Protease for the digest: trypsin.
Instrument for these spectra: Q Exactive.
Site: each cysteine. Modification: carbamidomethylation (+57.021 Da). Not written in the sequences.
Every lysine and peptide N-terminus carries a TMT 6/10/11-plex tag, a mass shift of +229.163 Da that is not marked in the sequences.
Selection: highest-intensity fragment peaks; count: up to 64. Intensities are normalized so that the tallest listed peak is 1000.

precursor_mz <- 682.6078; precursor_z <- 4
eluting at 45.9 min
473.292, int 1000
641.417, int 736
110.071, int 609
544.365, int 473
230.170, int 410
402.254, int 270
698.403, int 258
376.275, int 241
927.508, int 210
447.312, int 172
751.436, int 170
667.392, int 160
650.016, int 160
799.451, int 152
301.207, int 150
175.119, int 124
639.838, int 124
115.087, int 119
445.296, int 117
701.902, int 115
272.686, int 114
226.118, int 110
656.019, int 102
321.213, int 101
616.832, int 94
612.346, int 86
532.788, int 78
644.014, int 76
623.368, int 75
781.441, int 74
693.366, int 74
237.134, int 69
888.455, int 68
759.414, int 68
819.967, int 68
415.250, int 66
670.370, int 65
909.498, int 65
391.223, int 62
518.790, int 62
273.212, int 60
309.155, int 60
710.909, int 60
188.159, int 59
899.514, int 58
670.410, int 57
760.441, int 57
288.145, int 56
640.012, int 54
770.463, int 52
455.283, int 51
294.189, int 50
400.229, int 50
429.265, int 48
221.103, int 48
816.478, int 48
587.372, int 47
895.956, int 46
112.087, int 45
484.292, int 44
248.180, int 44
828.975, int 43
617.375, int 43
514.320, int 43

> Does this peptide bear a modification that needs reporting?
Yes, it bears phosphorylation on S10 and oxidation on M12.

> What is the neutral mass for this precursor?
The value is 2726.402 Da, the product of (m/z − 1.00728) and 4.

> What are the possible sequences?
ATAPQTQHVS(ph)PM(ox)RQVEPPAK
Conf.: very high, 99%
Competing matches: none

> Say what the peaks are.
{"110.07": "imm. H", "112.09": "imm. R-NH3", "226.12": "PQ internal", "230.17": "intact tag", "237.13": "HV internal", "272.69": "y3++", "273.21": "a1", "301.21": "b1", "321.21": "y4++", "376.28": "y1", "402.25": "b2", "445.30": "a3", "447.31": "y2", "455.28": "b3-H2O", "473.29": "b3", "532.79": "b8++", "544.37": "y3", "616.83": "b10-H3PO4++", "641.42": "y4", "670.41": "a5", "698.40": "b5", "770.46": "y5", "781.44": "b6-H2O", "799.45": "b6", "899.51": "a7", "909.50": "b7-H2O", "927.51": "b7"}

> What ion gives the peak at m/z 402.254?
The ion at m/z 402.254 is b2, corresponding to the first 2 residues (AT), charge 1+.